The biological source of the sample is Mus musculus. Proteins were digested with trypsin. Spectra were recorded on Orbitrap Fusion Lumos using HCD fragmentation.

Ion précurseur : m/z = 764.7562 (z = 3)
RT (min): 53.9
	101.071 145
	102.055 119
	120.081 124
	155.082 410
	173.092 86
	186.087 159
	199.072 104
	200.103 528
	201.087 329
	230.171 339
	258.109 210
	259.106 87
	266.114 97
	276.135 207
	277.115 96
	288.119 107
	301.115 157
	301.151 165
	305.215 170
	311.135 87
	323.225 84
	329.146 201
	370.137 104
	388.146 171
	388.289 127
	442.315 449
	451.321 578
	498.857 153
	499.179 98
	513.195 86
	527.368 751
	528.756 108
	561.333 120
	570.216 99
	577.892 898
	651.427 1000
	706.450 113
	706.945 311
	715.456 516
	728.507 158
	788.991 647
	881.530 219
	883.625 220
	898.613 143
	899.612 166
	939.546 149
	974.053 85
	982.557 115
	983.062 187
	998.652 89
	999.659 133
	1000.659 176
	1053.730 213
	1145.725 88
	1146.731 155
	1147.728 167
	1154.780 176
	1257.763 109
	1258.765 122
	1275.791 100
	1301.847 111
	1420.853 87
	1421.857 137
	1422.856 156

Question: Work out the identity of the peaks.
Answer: 101.071: a2, 102.055: imm(E), 120.081: imm(F), 173.092: int AE-CO, 186.087: int GQ, 200.103: b3, 201.087: int AE, 258.109: int GAE, 276.135: int QF, 288.119: int AES, 301.115: int DGQ, 301.151: a4, 305.215: cleaved tag, 311.135: b4-H2O, 329.146: b4, 388.146: int SDGQ, 442.315: y2^2+, 451.321: y1, 498.857: y3^2+, 513.195: b6-H2O, 527.368: y4^2+, 570.216: b7-H2O, 577.892: y5^2+, 651.427: y6^2+, 706.450: y7-H2O^2+, 706.945: y7-NH3^2+, 715.456: y7^2+, 788.991: y8^2+, 881.530: y10^2+, 883.625: y2, 974.053: y12-NH3^2+, 982.557: y12^2+, 983.062: y12^2+ isotope, 1053.730: y4, 1154.780: y5, 1301.847: y6

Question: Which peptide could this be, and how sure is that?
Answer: AGAESDGQFQFTGIK(+304.21)K(+304.21) [almost certain, 99%]

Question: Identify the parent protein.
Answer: ATP synthase F(0) complex subunit k, mitochondrial (Atp5mk, Q78IK2), residues 2 to 17.

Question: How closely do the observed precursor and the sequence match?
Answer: Calculation gives m/z 764.7542, hence an error of +2.6 ppm.